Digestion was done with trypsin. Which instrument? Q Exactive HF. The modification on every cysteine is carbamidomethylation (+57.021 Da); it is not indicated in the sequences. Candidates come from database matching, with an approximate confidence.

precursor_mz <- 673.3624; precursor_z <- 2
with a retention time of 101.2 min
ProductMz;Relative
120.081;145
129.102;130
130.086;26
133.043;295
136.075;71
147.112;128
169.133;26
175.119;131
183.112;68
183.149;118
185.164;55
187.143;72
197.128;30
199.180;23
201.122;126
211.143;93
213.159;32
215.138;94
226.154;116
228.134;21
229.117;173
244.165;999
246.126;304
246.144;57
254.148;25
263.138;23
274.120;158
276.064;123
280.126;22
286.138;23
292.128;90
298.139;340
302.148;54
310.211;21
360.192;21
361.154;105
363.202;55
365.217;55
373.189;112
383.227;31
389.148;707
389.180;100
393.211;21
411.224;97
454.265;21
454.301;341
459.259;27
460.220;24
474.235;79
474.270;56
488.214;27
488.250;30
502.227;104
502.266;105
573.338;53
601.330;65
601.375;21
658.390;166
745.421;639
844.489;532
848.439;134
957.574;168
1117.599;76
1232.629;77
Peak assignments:
| m/z | ion |
|---|---|
| 147.112 | y1 +K |
| 244.165 | y2 +P |
| 454.301 | y4 +PI |
| 658.390 | y6 +GF |
| 745.421 | y7 +S |
| 844.489 | y8 +V |
| 957.574 | y9 +L |
| 1117.599 | y10 +C |
| 1232.629 | y11 +D |
| 229.117 | b2 +LD |
| 389.148 | b3 +C |
| 502.227 | b4 +L |
| 129.102 | y1-H2O |
| 130.086 | y1-NH3 |
| 226.154 | y2-H2O |
| 201.122 | a2 |
| 361.154 | a3 |
| 474.235 | a4 |
| 183.149 | internal PI-CO |
| 185.164 | internal LV-CO |
| 211.143 | internal PI |
| 213.159 | internal LV |
| 246.126 | internal CL-CO |
| 274.120 | internal CL |
| 276.064 | internal DC |
| 292.128 | internal SGF |
| 302.148 | internal GFP |
| 373.189 | internal CLV |
| 389.180 | internal SGFP |
| 460.220 | internal CLVS |
| 488.214 | internal DCLV |
| 120.081 | imm F |
| 133.043 | imm C(cam) |
Candidates, best first:
* LDCLVSGFPIPK (prob. 99%)
Modifications: only the fixed ones; Elemental formula: C62H100N14O17S; Precursor error: -0.7 ppm; Explained intensity: 78%; Bond coverage: 9 of 11; Source protein: MAM domain-containing glycosylphosphatidylinositol anchor protein 2 (Mdga2, A0A2B4RYV0)